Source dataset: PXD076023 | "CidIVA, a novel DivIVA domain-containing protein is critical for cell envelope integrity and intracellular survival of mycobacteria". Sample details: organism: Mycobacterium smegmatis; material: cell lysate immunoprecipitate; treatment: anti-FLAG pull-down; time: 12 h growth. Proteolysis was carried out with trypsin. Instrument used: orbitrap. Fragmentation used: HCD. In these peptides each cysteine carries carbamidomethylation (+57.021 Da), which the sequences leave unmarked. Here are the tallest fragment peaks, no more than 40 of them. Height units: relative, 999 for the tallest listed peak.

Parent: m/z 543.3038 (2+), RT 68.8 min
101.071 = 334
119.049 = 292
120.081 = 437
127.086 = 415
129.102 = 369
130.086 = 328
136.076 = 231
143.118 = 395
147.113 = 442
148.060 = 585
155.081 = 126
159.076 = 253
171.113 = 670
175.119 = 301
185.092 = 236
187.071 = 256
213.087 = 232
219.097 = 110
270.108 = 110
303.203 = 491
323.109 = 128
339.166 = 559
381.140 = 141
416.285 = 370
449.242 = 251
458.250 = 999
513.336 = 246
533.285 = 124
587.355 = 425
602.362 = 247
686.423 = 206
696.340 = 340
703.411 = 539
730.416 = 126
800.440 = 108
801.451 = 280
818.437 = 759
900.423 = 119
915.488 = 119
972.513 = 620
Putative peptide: IGPDTWIGVK (99%)
Formula: C51H80N12O14
Calculated mass: 1084.5917 Da
Cleavages seen: 8 of 9
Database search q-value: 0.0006
Order taken from the database: G8-V9
Annotation:
101.071 = 334 unknown
119.049 = 292 unknown
120.081 = 437 unknown
127.086 = 415 internal GP-CO
129.102 = 369 y1-H2O+
130.086 = 328 y1-NH3+
136.076 = 231 unknown
143.118 = 395 a2+
147.113 = 442 y1+
148.060 = 585 unknown
155.081 = 126 internal GP
159.076 = 253 unknown
171.113 = 670 b2+
175.119 = 301 unknown
185.092 = 236 internal PD-CO
187.071 = 256 unknown
213.087 = 232 internal PD
219.097 = 110 unknown
270.108 = 110 internal GPD
303.203 = 491 y3+
323.109 = 128 unknown
339.166 = 559 unknown
381.140 = 141 unknown
416.285 = 370 y4+
449.242 = 251 y8-H2O++
458.250 = 999 y8++
513.336 = 246 unknown
533.285 = 124 unknown
587.355 = 425 unknown
602.362 = 247 y5+
686.423 = 206 unknown
696.340 = 340 unknown
703.411 = 539 y6+
730.416 = 126 unknown
800.440 = 108 unknown
801.451 = 280 unknown
818.437 = 759 y7+
900.423 = 119 unknown
915.488 = 119 y8+
972.513 = 620 y9+